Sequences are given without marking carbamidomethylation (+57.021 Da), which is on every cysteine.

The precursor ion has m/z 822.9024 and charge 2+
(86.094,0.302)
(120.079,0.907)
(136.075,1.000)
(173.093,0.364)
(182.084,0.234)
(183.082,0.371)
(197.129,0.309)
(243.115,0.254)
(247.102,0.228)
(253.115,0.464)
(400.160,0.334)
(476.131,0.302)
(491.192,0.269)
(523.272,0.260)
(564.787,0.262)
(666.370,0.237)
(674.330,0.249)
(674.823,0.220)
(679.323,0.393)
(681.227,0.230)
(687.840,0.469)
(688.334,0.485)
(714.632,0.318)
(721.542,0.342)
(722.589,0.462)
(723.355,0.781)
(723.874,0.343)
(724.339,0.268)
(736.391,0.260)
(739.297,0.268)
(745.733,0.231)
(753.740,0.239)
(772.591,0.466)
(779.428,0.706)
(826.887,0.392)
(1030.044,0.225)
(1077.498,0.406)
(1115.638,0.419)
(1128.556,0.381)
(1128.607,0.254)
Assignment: IPVGGNLQSFDYTAY
Probability: 0.65
Other possibilities: none in contention
Fragment annotation: 182.084 (y1); 253.115 (y2); 779.428 (b8); 1128.556 (b11); 86.094 (L/I immonium); 120.079 (F immonium); 136.075 (Y immonium)

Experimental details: The sample was prepared from Morus alba. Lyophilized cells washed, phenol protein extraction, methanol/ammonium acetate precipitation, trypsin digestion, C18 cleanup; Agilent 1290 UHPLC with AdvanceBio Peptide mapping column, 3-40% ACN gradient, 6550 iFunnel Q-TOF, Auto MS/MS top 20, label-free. Recorded for this sample: material: suspension culture cells; extract: total protein, phenol extraction, tryptic digest; time: 24 h. The proteins had been digested by trypsin. Acquired on 6550 iFunnel Q-TOF LC/MS with CID.